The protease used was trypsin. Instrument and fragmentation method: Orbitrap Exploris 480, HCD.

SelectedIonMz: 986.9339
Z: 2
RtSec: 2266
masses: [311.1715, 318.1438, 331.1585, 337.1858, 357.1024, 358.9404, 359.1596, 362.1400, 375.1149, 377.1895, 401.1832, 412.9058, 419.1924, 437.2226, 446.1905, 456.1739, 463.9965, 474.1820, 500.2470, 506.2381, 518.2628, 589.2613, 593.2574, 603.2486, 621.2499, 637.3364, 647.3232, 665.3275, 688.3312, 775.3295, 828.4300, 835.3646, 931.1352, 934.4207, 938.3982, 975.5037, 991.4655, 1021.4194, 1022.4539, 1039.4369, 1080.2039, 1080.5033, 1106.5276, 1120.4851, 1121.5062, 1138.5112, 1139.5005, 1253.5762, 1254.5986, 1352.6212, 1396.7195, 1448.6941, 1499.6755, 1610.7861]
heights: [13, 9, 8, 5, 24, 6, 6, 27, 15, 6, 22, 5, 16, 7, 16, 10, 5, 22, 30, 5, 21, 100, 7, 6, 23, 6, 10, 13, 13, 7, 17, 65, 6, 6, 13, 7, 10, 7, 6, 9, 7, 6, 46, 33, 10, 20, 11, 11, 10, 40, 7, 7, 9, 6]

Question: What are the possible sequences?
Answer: DDSGVFPGYTVPNVYDPM - very strong, 99%

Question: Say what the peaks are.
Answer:
  362.14 y3
  835.36 y7
  934.42 y8
  1352.62 y12
  1499.68 y13
  375.11 b4
  474.18 b5
  621.25 b6
  775.33 b8
  938.40 b9
  1039.44 b10
  1138.51 b11
  1448.69 b14
  357.10 b4-H2O
  456.17 b5-H2O
  603.25 b6-H2O
  1021.42 b10-H2O
  1120.49 b11-H2O
  446.19 a5
  593.26 a6
  311.17 internal VPN
  318.14 internal PGY
  419.19 internal PGYT
  518.26 internal PGYTV
  589.26 internal PNVYD

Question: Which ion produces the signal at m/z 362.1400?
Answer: m/z 362.1400 corresponds to y3, i.e. the last 3 residues (DPM), charge 1+.

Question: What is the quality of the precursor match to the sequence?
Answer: The theoretical value, m/z 986.9353, yields a relative error of -1.4 ppm.

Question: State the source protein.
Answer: Propionyl-CoA carboxylase, alpha subunit (pccA, Q1DDA2), residues 369 to 386.